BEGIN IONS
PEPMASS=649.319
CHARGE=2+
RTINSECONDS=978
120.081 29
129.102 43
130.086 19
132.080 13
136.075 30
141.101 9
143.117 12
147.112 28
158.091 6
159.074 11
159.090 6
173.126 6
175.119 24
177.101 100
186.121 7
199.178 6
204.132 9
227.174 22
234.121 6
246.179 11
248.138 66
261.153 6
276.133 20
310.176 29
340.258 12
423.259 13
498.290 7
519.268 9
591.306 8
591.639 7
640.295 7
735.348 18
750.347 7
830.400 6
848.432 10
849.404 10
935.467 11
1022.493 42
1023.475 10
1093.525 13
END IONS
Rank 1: (cam)-FASSLSESGEVK (0.85)
Molecular formula: C55H88N14O22
Share of listed intensity explained: 60%
Measured neutral mass: 1296.623 Da
Labelled peaks: [(177.10, "a1"), (248.14, "a2"), (129.10, "y1-18"), (1022.49, "y10"), (120.08, "imm F"), (147.11, "y1"), (276.13, "b2"), (130.09, "y1-17"), (735.35, "y7"), (1093.53, "y11"), (159.07, "internal-AS"), (246.18, "y2"), (935.47, "y9"), (848.43, "y8")]

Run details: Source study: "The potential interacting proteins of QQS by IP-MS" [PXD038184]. The sample was obtained from Arabidopsis thaliana. Conditions of this sample: material: anthers; time: flower stage 12-15; extract: immunoprecipitate. Protein digestion was performed with trypsin. The spectra come from LTQ, and fragmentation was by HCD.